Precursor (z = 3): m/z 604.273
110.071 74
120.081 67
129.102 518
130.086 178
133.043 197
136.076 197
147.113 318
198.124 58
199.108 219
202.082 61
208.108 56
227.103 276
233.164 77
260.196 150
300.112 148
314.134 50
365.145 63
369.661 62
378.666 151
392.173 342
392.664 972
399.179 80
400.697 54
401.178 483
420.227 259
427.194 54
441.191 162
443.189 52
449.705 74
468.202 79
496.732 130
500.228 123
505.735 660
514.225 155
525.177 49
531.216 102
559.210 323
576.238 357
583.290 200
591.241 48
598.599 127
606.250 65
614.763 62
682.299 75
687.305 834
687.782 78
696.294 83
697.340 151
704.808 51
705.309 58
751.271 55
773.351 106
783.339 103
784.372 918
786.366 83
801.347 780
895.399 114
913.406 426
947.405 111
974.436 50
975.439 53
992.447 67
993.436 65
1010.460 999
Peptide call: C(+39.99)RVC(+57.02)KNPESNYC(+57.02)LK (75%)
Fragment assignments:
- y1-18, 129.102
- y1-17, 130.086
- imm. C(cam), 133.043
- imm. Y, 136.076
- y1, 147.113
- PE-28 internal, 199.108
- SN internal, 202.082
- PE internal, 227.103
- y2, 260.196
- b2, 300.112
- PES internal, 314.134
- SNY internal, 365.145
- b6-18^2, 392.173
- b6-17^2, 392.664
- b3, 399.179
- b6^2, 401.178
- y3, 420.227
- b7-17^2, 441.191
- b7^2, 449.705
- y8-18^2, 496.732
- C(+57.02)KNP internal, 500.228
- y8^2, 505.735
- b8^2, 514.225
- SNYC(+57.02) internal, 525.177
- a4, 531.216
- b4, 559.210
- y4, 583.290
- PESNY internal, 591.241
- p-17^3, 598.599
- b10-17^2, 606.250
- b10^2, 614.763
- b5, 687.305
- b11-17^2, 687.782
- b11^2, 696.294
- y5, 697.340
- PESNYC(+57.02) internal, 751.271
- a6, 773.351
- b6-18, 783.339
- y6, 784.372
- b6, 801.347
- y7-18, 895.399
- y7, 913.406
- y8-18, 992.447
- y8-17, 993.436
- y8, 1010.460

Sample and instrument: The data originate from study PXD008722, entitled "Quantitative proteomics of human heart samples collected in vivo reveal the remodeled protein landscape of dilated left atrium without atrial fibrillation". The sample was taken from Homo sapiens. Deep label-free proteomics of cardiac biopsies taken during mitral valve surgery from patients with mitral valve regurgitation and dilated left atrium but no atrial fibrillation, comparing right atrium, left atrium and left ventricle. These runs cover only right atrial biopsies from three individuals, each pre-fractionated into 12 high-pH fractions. The digest was prepared with trypsin. Which instrument and fragmentation? Q Exactive and HCD.